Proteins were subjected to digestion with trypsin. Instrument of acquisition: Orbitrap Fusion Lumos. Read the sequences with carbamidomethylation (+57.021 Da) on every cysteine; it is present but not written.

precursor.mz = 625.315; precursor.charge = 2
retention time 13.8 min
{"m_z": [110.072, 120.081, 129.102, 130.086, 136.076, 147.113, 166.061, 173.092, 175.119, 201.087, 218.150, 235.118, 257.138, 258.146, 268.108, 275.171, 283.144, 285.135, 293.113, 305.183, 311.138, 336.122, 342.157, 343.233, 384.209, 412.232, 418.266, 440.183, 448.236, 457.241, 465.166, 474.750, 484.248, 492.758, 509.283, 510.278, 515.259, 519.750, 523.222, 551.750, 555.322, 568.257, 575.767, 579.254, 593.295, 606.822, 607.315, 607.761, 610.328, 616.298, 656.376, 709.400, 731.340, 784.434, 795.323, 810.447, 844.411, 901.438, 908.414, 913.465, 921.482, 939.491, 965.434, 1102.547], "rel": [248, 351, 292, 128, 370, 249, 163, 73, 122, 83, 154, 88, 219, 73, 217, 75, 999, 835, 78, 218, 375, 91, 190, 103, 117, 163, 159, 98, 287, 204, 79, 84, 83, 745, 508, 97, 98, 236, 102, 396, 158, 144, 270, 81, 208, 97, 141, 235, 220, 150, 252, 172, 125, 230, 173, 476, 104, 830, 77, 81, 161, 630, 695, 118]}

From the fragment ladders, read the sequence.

The neutral mass is 1248.615 Da for the 2+ precursor at m/z 625.315.

y series, read from the C-terminus, starting from water plus a proton (19.018):
y1 147.113: +128.095 = K
y2 275.171: +128.058 = Q
y3 412.232: +137.061 = H
y4 509.283: +97.051 = P
y5 610.328: +101.045 = T
y6 709.400: +99.072 = V
y7 810.447: +101.047 = T
y8 939.491: +129.044 = E
y9 1102.547: +163.056 = Y
Final y -> MH+: 147.08 = F

b series, N-terminal residue first, counted from a proton (1.007):
b2 311.138: +310.131 = a mass that would fit F + Y
b3 440.183: +129.045 = E

The peptide in the match is FYETVTPHQK, at 1248.614 Da by calculation.

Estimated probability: 0.99
What each peak is:
mz,ion
110.07,immonium H
120.08,immonium F
129.10,y1-H2O
130.09,y1-NH3
136.08,immonium Y
147.11,y1
258.15,y2-NH3
275.17,y2
283.14,a2
311.14,b2
412.23,y3
440.18,b3
509.28,y4
523.22,b4-H2O
593.30,y5-NH3
610.33,y5
709.40,y6
810.45,y7
921.48,y8-H2O
939.49,y8
1102.55,y9